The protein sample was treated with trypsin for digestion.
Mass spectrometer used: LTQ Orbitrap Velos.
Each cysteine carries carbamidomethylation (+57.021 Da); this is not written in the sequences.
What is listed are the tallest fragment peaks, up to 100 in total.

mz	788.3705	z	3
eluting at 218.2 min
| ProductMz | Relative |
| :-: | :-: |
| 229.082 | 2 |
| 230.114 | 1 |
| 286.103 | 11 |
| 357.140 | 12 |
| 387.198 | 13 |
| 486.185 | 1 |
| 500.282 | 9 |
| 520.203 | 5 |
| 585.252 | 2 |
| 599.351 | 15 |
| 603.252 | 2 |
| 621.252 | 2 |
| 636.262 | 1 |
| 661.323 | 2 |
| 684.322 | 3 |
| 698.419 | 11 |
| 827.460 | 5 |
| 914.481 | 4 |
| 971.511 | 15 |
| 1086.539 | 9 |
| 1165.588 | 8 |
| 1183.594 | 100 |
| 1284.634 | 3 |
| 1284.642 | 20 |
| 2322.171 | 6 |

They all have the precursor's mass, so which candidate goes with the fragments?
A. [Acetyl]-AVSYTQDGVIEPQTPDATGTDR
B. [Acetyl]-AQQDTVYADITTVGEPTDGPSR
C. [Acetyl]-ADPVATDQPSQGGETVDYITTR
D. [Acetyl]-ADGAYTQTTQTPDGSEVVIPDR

D ([Acetyl]-ADGAYTQTTQTPDGSEVVIPDR).

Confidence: very strong
Interpreted peaks:
  229.082 b2
  230.114 int. TQ
  286.103 b3
  357.140 b4
  387.198 y3
  486.185 int. PDGSE
  500.282 y4
  520.203 b5
  585.252 int. PDGSEV
  599.351 y5
  621.252 b6
  698.419 y6
  827.460 y7
  971.511 y9
  1086.539 y10
  1165.588 y11-H2O
  1183.594 y11
  1284.642 y12